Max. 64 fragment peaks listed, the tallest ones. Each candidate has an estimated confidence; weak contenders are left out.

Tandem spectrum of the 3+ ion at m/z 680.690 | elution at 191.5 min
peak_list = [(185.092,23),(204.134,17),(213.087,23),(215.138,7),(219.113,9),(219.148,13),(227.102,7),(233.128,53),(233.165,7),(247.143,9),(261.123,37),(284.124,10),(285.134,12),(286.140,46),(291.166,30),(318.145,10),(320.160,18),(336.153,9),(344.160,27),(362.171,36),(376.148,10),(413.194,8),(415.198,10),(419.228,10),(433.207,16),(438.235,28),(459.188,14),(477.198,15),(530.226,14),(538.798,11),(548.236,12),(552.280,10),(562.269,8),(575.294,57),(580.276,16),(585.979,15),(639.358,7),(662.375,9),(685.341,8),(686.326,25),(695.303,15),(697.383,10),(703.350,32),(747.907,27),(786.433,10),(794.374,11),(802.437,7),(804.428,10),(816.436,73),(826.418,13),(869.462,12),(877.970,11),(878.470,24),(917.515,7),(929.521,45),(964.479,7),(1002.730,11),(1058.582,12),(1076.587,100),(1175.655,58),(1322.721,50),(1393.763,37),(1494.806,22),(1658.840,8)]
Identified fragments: 204.134 = y2, 291.166 = y3, 438.235 = y4, 575.294 = y5, 703.350 = y6, 816.436 = y7, 929.521 = y8, 1076.587 = y9, 538.798 = y9(2+), 1175.655 = y10, 1322.721 = y11, 1393.763 = y12, 697.383 = y12(2+), 1494.806 = y13, 747.907 = y13(2+), 877.970 = y15(2+), 286.140 = b3, 964.479 = b9, 685.341 = y6-H2O, 686.326 = y6-NH3, 1058.582 = y9-H2O, 185.092 = int DP-CO, 213.087 = int DP, 219.113 = int AF, 219.148 = int FV-CO, 233.128 = int PY-CO, 247.143 = int FV, 261.123 = int PY, 284.124 = int ADP, 285.134 = int HF, 318.145 = int YTA-H2O, 320.160 = int TAF, 336.153 = int YTA, 344.160 = int PYT-H2O, 362.171 = int PYT, 376.148 = int DPY, 413.194 = int QHF, 419.228 = int TAFV, 433.207 = int PYTA, 477.198 = int DPYT, 580.276 = int PYTAF
Best hit: VADPYTAFVFILQHFSGK (very high)
Mods: none | Bond coverage: 13 of 17 | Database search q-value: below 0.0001 | Protein match: UDP-3-O-acylglucosamine N-acyltransferase (lpxD, Q8KCQ3) | Position in protein: 81-98 | Precursor neutral mass: 2039.048 Da

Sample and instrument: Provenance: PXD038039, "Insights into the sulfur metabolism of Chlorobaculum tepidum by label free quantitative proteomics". Source organism: Chlorobaculum tepidum TLS. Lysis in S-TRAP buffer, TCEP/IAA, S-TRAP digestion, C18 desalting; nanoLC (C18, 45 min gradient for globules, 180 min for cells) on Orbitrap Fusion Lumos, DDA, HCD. Sample conditions: material: whole cell lysate; time: 20 hours post incubation. The protein sample was treated with trypsin for digestion. Fragmentation method: HCD.